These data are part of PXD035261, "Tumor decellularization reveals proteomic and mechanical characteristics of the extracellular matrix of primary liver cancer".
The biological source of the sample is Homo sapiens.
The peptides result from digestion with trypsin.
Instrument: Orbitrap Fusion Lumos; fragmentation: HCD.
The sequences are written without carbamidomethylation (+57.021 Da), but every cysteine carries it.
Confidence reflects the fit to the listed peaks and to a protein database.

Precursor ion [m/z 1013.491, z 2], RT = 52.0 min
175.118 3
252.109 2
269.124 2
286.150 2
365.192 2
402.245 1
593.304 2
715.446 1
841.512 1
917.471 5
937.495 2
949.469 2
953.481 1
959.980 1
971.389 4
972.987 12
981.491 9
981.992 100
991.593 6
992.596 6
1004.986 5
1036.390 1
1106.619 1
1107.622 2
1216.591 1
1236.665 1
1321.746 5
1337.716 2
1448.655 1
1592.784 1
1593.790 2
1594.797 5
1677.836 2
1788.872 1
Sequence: ERM(+15.99)PCTEDYLSLILNR
Probability: 85%
Alternative assignments: n/a
Modified residues: oxidation on M3
Formula: C85H140N24O29S2
Calculated monoisotopic mass: 2024.9659 Da
Intensity explained: 20%
Backbone bonds with an ion: 7 of 15
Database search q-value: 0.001
Protein: Albumin (ALB, P02769)
Position in protein: 467-482
Species: Bos taurus
Measured neutral mass: 2024.967 Da
Specificity: one end was not made by the enzyme
Peak assignments: y1 = 175.118; b2-NH3 = 269.124; b2 = 286.150; y3 = 402.245; y6 = 715.446; b8-CH4SO = 971.389; precursor-CH4SO^2+ = 981.491; y8 = 991.593; y8 iso1 = 992.596; y9 = 1106.619; y9 iso1 = 1107.622; y13 = 1593.790